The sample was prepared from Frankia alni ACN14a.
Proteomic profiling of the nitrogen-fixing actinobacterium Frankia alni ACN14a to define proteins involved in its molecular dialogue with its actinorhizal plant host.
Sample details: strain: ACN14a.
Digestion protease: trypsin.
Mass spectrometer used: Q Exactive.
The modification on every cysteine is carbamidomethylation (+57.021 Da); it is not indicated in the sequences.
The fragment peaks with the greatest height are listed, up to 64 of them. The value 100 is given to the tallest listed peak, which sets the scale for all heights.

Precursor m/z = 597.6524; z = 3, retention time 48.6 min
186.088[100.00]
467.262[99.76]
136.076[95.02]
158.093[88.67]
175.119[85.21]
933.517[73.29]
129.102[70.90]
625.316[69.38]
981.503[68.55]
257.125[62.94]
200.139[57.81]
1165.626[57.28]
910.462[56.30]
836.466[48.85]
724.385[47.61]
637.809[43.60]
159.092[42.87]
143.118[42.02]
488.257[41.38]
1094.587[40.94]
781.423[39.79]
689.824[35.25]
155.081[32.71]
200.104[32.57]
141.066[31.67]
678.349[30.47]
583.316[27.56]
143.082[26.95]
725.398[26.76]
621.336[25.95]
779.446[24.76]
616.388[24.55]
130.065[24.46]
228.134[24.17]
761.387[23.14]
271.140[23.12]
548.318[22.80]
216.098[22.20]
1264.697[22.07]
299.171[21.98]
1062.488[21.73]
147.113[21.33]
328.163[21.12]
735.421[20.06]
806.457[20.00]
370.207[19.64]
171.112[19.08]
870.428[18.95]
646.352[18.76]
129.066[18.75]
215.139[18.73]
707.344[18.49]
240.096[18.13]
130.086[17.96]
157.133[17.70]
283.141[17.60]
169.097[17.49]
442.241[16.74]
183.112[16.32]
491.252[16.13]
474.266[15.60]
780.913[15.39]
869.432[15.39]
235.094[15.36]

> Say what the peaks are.
175.119 = y1 +R; 488.257 = y5; 625.316 = y6 +H; 724.385 = y7 +V; 910.462 = y8 +W; 981.503 = y9 +A; 491.252 = y9^2; 1094.587 = y10 +L; 1165.626 = y11 +A; 583.316 = y11^2; 1264.697 = y12 +V; 186.088 = b2 +NA; 257.125 = b3 +A; 328.163 = b4 +A; 240.096 = b3-NH3; 158.093 = a2; 271.140 = AAQ internal; 299.171 = AQV internal; 370.207 = AAQV internal; 159.092 = Imm-W

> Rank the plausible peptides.
NAAAAQVALAWVHGQAGR
Estimated probability: 0.99

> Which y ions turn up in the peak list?
y1, y5, y6, y7, y8, y9, y10, y11 and y12.